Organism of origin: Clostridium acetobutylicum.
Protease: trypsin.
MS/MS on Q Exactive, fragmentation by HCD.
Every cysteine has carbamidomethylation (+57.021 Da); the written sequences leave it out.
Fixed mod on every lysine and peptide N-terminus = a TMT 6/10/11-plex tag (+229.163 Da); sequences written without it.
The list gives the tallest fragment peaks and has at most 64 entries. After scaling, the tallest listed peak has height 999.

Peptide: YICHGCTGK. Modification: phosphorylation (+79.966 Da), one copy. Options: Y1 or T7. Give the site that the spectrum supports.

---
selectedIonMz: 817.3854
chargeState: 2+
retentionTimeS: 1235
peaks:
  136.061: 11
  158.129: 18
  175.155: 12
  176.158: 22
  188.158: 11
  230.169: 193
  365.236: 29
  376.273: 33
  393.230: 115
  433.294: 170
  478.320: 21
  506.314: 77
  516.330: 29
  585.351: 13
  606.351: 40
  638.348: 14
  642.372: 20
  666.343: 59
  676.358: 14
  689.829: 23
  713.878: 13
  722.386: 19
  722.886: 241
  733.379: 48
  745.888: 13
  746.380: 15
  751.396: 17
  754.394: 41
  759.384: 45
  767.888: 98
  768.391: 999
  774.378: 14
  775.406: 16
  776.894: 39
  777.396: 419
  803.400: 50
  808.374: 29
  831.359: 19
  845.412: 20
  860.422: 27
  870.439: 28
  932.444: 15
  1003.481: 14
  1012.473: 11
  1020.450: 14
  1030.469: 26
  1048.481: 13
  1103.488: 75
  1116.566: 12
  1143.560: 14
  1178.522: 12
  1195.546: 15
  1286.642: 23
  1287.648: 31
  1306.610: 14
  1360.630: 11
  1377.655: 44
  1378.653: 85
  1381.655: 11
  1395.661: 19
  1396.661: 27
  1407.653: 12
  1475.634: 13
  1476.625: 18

The modification is assigned to T7: YICHGCT[Phospho]GK. T7, not Y1, is consistent with b1 at 393.230, b2 at 506.314 and b3 at 666.343.

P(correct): 99%
Peak annotations:
230.169 cleaved tag
365.236 a1
376.273 y1
393.230 b1
433.294 y2
478.320 a2
506.314 b2
516.330 y3-H3PO4
638.348 a3
666.343 b3
676.358 y4-H3PO4
733.379 y5-H3PO4
768.391 prec-H3PO4++
775.406 a4
803.400 b4
808.374 prec-H2O++
831.359 y5
860.422 b5
870.439 y6-H3PO4
1020.450 b6
1030.469 y7-H3PO4
1103.488 b7-H3PO4
1143.560 y8-H3PO4